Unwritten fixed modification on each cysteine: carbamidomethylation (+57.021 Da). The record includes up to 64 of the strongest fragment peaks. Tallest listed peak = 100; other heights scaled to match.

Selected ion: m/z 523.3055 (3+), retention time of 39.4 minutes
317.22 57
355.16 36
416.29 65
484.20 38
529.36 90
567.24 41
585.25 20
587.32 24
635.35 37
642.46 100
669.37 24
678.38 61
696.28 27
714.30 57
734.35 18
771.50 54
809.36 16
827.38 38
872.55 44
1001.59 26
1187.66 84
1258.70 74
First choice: LVPAGEETELLVGLK
Probability correct: 99%
Mods: none; Chemical formula: C71H122N16O23; Theoretical neutral mass: 1566.8869 Da; Precursor error: +5.0 ppm; Bond coverage: 9 of 14; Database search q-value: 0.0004; Precursor neutral mass: 1566.895 Da
Fragment matches:
y(6)	642.46
y(11)	1187.66
y(12)	1258.70
y(4)	416.29
y(13)²⁺	678.38
y(3)	317.22
y(7)	771.50
y(8)	872.55
int PAGEE	484.20
y(9)	1001.59
y(13)-H2O²⁺	669.37
int PAGEET	585.25

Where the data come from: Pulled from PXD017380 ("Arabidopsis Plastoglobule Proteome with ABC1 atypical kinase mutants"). The sample was prepared from Arabidopsis thaliana. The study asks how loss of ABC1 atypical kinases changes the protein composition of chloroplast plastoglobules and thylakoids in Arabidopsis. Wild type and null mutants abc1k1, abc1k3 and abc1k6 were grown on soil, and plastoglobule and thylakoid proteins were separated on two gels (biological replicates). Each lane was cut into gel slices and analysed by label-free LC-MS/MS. Proteolysis: trypsin. Mass spectrometer used: Q Exactive.